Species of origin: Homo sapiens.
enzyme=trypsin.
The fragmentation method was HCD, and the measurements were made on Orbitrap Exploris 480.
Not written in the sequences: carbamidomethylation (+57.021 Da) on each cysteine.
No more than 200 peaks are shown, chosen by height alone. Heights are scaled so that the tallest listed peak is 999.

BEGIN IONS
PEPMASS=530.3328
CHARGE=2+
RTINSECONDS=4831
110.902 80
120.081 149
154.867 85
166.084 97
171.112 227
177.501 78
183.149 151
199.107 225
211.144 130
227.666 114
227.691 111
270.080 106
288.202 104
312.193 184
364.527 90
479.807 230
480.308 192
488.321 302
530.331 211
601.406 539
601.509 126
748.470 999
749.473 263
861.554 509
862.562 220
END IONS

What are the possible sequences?
TPLFISLLR [99%]

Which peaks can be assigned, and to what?
120.081 -> imm F, 171.112 -> a2, 183.149 -> internal-PL-CO, 199.107 -> b2, 211.144 -> internal-PL, 288.202 -> y2, 312.193 -> b3, 479.807 -> y8++, 480.308 -> y8++ isotope, 488.321 -> y4, 530.331 -> precursor++, 601.406 -> y5, 748.470 -> y6, 749.473 -> y6 isotope, 861.554 -> y7, 862.562 -> y7 isotope

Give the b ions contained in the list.
b2 and b3.

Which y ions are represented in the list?
y2, y4, y5, y6, y7 and y8.

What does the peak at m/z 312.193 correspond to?
m/z 312.193 is b3: the first 3 residues (TPL), charge 1+.

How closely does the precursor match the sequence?
m/z (calc) = 530.3317; error = +2.1 ppm.